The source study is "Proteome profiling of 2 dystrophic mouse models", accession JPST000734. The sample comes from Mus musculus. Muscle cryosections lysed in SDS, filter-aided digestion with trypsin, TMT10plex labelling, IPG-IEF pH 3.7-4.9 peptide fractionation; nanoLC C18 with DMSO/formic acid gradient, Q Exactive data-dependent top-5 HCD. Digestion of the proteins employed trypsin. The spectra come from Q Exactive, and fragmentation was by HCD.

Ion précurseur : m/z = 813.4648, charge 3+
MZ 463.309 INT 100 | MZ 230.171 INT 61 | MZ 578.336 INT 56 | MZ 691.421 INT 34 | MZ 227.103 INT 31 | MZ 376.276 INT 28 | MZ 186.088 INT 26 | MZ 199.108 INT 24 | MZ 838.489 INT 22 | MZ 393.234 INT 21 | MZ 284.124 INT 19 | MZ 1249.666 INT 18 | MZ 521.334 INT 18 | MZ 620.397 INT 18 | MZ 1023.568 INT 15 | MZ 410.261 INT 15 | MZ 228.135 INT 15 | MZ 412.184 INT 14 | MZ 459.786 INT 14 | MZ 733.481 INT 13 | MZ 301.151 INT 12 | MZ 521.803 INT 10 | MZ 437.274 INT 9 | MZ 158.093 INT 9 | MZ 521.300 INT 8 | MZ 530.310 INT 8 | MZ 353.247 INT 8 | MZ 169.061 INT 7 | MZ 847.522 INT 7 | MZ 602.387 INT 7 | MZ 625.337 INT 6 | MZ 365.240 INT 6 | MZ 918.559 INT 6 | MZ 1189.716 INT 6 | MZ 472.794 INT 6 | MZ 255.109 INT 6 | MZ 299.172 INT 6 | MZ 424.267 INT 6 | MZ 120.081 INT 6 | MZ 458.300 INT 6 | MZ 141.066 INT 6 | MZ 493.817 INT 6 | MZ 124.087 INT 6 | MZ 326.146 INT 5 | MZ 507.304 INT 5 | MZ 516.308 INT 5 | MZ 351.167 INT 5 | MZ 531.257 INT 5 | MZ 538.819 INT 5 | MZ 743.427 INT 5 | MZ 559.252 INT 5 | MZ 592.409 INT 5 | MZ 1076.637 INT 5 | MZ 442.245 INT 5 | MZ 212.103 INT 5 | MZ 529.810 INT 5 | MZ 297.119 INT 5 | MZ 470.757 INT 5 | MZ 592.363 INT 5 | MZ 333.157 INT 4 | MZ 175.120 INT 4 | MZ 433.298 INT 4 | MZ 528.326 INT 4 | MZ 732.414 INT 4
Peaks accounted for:
m/z 463.31: y2
m/z 230.17: whole tag
m/z 578.34: y3
m/z 691.42: y4
m/z 227.10: internal-PE
m/z 376.28: y1
m/z 186.09: internal-NA
m/z 199.11: internal-PE-28
m/z 838.49: y5
m/z 284.12: internal-PEG
m/z 1249.67: y9
m/z 521.33: b2
m/z 620.40: b3
m/z 1023.57: y7
m/z 228.14: internal-LN
m/z 412.18: internal-PEGQ
m/z 459.79: b6^2+
m/z 733.48: b4
m/z 158.09: internal-NA-28
m/z 530.31: b8-17^2+
m/z 847.52: b5
m/z 602.39: b3-18
m/z 625.34: y9^2+
m/z 918.56: b6
m/z 1189.72: b9
m/z 299.17: internal-LNA
m/z 424.27: b5^2+
m/z 120.08: imm F
m/z 538.82: b8^2+
m/z 559.25: internal-PEGQF
m/z 592.41: a3
m/z 1076.64: b8
m/z 529.81: b8-18^2+
m/z 333.16: internal-GQF
Best candidate: YK(+229.16)VLNASAIPEGQFIDSK(+229.16)
Probability correct: 99%
Alternative assignments: none in contention
Elemental formula: C106[13C]8H182N24[15N]2O32; Monoisotopic mass: 2437.3623 Da; Precursor mass error: +4.2 ppm; Intensity explained: 75%; Backbone bonds with an ion: 13 of 17